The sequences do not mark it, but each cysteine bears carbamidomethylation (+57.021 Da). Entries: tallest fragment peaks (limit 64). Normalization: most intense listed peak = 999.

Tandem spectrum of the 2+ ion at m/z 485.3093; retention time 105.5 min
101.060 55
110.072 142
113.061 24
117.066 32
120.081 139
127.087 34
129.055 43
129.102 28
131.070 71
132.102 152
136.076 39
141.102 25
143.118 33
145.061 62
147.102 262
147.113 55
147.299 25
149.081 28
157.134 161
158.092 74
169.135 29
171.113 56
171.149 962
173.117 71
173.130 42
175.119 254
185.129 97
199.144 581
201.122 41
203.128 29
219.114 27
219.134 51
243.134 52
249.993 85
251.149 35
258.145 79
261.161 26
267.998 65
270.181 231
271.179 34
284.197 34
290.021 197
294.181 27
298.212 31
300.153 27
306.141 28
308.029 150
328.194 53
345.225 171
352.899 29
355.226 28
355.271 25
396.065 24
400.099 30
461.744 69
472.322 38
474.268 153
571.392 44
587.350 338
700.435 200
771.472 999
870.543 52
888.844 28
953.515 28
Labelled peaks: 175.119: y1 +R | 345.225: y3 +GL | 474.268: y4 +E | 587.350: y5 +L | 294.181: y5²⁺ | 700.435: y6 +L | 771.472: y7 +A | 870.543: y8 +V | 199.144: b2 +VV | 270.181: b3 +A | 158.092: y1-NH3 | 271.179: y2-NH3 | 328.194: y3-NH3 | 171.149: a2 | 143.118: internal VA-CO | 157.134: internal AL-CO | 171.113: internal VA | 185.129: internal AL | 243.134: internal LE | 284.197: internal VAL | 298.212: internal ALL | 300.153: internal LEG
Call: VVALLEGLR, probability 0.99
Monoisotopic mass: 968.6019 Da | Precursor mass error: +2.2 ppm | Intensity explained: 65% | Cleavages seen: 7 of 8 | Observed mass: 968.604 Da

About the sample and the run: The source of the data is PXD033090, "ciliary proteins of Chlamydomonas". Sample origin: Chlamydomonas reinhardtii. Cilia isolated by pH shock deciliation and sucrose gradient; RIPA lysis, acetone precipitation, reduction/alkylation, trypsin digestion in SDC; nano-LC C18 (EASY-nLC1200) on Q Exactive HF-X, DDA top 20 HCD; label-free quantification. Experimental condition: strain: 21gr (CC-1690, mt+); genotype: wild type; material: cilia. Proteins were cut into peptides with trypsin. The fragmentation method was HCD.